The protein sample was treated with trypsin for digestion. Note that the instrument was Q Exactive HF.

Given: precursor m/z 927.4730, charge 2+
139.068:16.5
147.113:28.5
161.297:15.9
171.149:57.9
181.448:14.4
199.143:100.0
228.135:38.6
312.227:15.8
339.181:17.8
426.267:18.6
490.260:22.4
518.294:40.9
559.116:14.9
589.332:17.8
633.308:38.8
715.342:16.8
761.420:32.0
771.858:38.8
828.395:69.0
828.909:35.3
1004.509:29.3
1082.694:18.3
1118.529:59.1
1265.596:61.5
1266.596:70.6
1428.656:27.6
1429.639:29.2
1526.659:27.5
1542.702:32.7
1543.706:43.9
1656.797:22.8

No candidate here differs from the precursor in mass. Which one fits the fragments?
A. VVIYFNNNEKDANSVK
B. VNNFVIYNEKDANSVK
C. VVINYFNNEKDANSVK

C

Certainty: 0.99
Peaks accounted for:
147.113,y1
518.294,y5
633.308,y6
761.420,y7
1004.509,y9
1118.529,y10
1265.596,y11
1428.656,y12
1542.702,y13
771.858,y13^2
828.395,y14^2
199.143,b2
312.227,b3
426.267,b4
589.332,b5
171.149,a2
228.135,internal IN
490.260,internal VINY
1266.596,y11 isotope
1543.706,y13 isotope